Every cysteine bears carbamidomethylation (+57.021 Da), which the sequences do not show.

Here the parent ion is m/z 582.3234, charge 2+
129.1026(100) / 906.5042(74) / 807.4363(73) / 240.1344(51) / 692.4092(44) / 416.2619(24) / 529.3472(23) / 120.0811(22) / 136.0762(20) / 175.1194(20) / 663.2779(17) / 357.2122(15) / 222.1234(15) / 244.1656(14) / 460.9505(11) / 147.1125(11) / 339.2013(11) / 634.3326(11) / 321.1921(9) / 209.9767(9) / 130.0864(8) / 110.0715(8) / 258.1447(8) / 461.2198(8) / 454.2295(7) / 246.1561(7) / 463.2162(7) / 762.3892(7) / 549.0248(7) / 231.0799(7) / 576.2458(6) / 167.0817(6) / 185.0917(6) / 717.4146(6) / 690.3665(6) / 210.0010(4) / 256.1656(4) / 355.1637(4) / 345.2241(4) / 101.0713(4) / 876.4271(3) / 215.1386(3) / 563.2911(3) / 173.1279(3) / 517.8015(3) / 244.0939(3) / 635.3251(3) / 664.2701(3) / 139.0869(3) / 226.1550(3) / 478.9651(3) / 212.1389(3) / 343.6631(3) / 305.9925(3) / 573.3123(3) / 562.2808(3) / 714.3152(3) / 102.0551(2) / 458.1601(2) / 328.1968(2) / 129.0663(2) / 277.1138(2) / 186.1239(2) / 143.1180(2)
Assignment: EKVDYLAVAR, very high
Explained intensity: 52%
Cleavages seen: 9 of 9
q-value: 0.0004
Species: Clostridioides difficile
Observed mass: 1162.632 Da
Order not fixed by the main ion series: none
Annotation: 102.0551 a1; 136.0762 immonium Y; 175.1194 y1; 240.1344 b2-H2O; 246.1561 y2; 258.1447 b2; 328.1968 y3-NH3; 339.2013 b3-H2O; 345.2241 y3; 357.2122 b3; 416.2619 y4; 454.2295 b4-H2O; 463.2162 int DYLA; 517.8015 y9^2+; 529.3472 y5; 692.4092 y6; 807.4363 y7; 906.5042 y8

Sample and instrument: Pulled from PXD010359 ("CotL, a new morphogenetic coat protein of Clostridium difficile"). In terms of species, the sample is from Clostridioides difficile 630. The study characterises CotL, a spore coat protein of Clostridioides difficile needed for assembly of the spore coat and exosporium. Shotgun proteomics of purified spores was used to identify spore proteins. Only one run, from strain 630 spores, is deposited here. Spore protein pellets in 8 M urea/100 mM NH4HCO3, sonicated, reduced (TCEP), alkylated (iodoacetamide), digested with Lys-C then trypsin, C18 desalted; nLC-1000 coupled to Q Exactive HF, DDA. The sample: strain: 630; material: spores; extract: total spore proteins, urea 8 M. Cleaved with trypsin. Which instrument and fragmentation? Q Exactive HF and HCD.